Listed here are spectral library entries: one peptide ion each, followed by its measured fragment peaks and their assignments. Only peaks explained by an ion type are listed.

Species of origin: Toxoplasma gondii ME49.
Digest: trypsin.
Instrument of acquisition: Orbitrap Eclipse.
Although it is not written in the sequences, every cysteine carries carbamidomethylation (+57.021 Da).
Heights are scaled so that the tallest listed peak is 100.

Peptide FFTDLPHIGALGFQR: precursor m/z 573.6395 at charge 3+
	(110.071 m/z, 8) "immonium H"
	(120.081 m/z, 100) "immonium F"
	(175.119 m/z, 11) "y_1"
	(201.123 m/z, 7) "DL-CO internal"
	(207.124 m/z, 5) "PH-CO internal"
	(217.082 m/z, 8) "TD internal"
	(229.119 m/z, 6) "DL internal"
	(235.119 m/z, 22) "PH internal"
	(267.150 m/z, 44) "a_2"
	(286.148 m/z, 3) "y_2-NH3"
	(295.145 m/z, 8) "b_2"
	(330.169 m/z, 3) "TDL internal"
	(348.205 m/z, 6) "LPH internal"
	(364.154 m/z, 4) "FTD internal"
	(420.707 m/z, 4) "b_7-H2O²⁺"
	(499.780 m/z, 20) "y_9²⁺"
	(507.272 m/z, 11) "y_4"
	(548.309 m/z, 44) "y_10²⁺"
	(604.849 m/z, 12) "y_11²⁺"
	(620.351 m/z, 5) "y_5"
	(662.360 m/z, 7) "y_12²⁺"
	(691.391 m/z, 6) "y_6"
	(704.377 m/z, 4) "y_13-NH3²⁺"
	(712.889 m/z, 28) "y_13²⁺"
	(748.412 m/z, 73) "y_7"
	(777.419 m/z, 6) "y_14-H2O²⁺"
	(786.423 m/z, 14) "y_14²⁺"
	(861.496 m/z, 39) "y_8"
	(998.553 m/z, 18) "y_9"
	(1095.610 m/z, 31) "y_10"
Chance of being right: 0.99

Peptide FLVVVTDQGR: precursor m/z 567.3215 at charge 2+
	(84.044 m/z, 11) "immonium Q-NH3"
	(86.096 m/z, 43) "immonium L/I"
	(101.071 m/z, 8) "immonium Q"
	(112.087 m/z, 7) "immonium R-NH3"
	(120.081 m/z, 39) "immonium F"
	(175.118 m/z, 28) "y_1"
	(201.123 m/z, 11) "VT internal"
	(213.159 m/z, 9) "LV internal"
	(233.165 m/z, 68) "a_2"
	(261.160 m/z, 58) "b_2"
	(360.194 m/z, 18) "y_3"
	(576.277 m/z, 45) "y_5"
	(675.343 m/z, 70) "y_6"
	(774.412 m/z, 100) "y_7"
	(873.478 m/z, 93) "y_8"
Chance of being right: 0.99

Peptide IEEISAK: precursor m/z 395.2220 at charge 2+
	(84.080 m/z, 9) "immonium K-NH3"
	(86.096 m/z, 100) "immonium L/I"
	(102.055 m/z, 5) "immonium E"
	(129.102 m/z, 18) "y_1-H2O"
	(130.086 m/z, 5) "y_1-NH3"
	(147.113 m/z, 13) "y_1"
	(200.139 m/z, 2) "y_2-H2O"
	(201.123 m/z, 3) "y_2-NH3"
	(215.139 m/z, 15) "a_2"
	(218.150 m/z, 8) "y_2"
	(241.082 m/z, 3) "EE-H2O internal"
	(243.134 m/z, 8) "b_2"
	(259.092 m/z, 6) "EE internal"
	(305.182 m/z, 15) "y_3"
	(354.166 m/z, 2) "b_3-H2O"
	(372.180 m/z, 3) "b_3"
	(418.267 m/z, 9) "y_4"
	(529.298 m/z, 5) "y_5-H2O"
	(547.308 m/z, 9) "y_5"
	(658.343 m/z, 6) "y_6-H2O"
	(676.351 m/z, 21) "y_6"
Chance of being right: 0.99

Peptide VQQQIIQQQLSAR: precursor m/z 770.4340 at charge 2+
	(101.070 m/z, 6) "immonium Q"
	(175.118 m/z, 6) "y_1"
	(211.107 m/z, 7) "b_2-NH3"
	(228.134 m/z, 26) "b_2"
	(246.156 m/z, 4) "y_2"
	(257.124 m/z, 17) "QQ internal"
	(333.188 m/z, 16) "y_3"
	(339.168 m/z, 4) "b_3-NH3"
	(356.193 m/z, 10) "b_3"
	(370.210 m/z, 6) "QQI internal"
	(385.183 m/z, 3) "QQQ internal"
	(446.272 m/z, 8) "y_4"
	(484.250 m/z, 12) "b_4"
	(498.266 m/z, 4) "QQQI internal"
	(574.333 m/z, 14) "y_5"
	(597.335 m/z, 10) "b_5"
	(647.866 m/z, 24) "y_11-H2O²⁺"
	(702.391 m/z, 24) "y_6"
	(710.413 m/z, 3) "b_6"
	(711.895 m/z, 9) "y_12-H2O²⁺"
	(813.422 m/z, 11) "y_7-NH3"
	(830.448 m/z, 61) "y_7"
	(926.513 m/z, 3) "y_8-NH3"
	(943.532 m/z, 100) "y_8"
	(1039.597 m/z, 4) "y_9-NH3"
	(1056.616 m/z, 49) "y_9"
	(1167.651 m/z, 6) "y_10-NH3"
	(1184.675 m/z, 40) "y_10"
	(1295.705 m/z, 12) "y_11-NH3"
	(1312.731 m/z, 51) "y_11"
	(1423.773 m/z, 5) "y_12-NH3"
Chance of being right: 0.99